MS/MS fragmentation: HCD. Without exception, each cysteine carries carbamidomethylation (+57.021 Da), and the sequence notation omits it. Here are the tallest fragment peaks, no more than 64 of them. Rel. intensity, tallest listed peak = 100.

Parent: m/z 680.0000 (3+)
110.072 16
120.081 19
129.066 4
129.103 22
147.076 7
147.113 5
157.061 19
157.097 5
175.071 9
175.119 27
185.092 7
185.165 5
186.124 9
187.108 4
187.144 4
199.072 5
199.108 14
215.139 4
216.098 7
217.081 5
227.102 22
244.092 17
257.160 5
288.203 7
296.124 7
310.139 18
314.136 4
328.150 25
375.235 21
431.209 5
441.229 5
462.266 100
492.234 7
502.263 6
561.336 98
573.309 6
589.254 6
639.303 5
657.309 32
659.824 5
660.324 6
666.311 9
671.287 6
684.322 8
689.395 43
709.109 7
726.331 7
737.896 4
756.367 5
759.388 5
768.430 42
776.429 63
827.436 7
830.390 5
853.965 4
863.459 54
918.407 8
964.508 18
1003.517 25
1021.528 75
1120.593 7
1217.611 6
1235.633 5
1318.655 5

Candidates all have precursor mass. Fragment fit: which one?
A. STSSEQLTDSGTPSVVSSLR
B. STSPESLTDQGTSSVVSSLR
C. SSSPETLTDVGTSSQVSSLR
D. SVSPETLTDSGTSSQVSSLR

It is C, SSSPETLTDVGTSSQVSSLR. The b and y ion matches total 5 for A, 9 for B, 14 for C and 11 for D.

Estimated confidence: 0.90
Interpreted peaks: 175.12 [y1] | 288.20 [y2] | 375.24 [y3] | 462.27 [y4] | 561.34 [y5] | 689.40 [y6] | 776.43 [y7] | 863.46 [y8] | 964.51 [y9] | 1021.53 [y10] | 1120.59 [y11] | 1235.63 [y12] | 175.07 [b2] | 918.41 [b9] | 1003.52 [y10-H2O] | 502.26 [y10-H2O++] | 1217.61 [y12-H2O] | 1318.66 [y13-H2O] | 660.32 [y13-NH3++] | 157.06 [b2-H2O] | 244.09 [b3-H2O] | 684.32 [b7-H2O] | 147.08 [a2] | 129.10 [internal VG-CO] | 157.10 [internal VG] | 185.09 [internal SP] | 187.11 [internal VS] | 187.14 [internal TL-CO] | 199.07 [internal TD-H2O] | 199.11 [internal PE-CO] | 215.14 [internal TL] | 216.10 [internal SQ] | 217.08 [internal TD] | 227.10 [internal PE] | 296.12 [internal SPE-H2O] | 310.14 [internal PET-H2O] | 314.14 [internal SPE] | 328.15 [internal PET] | 657.31 [internal PETLTD]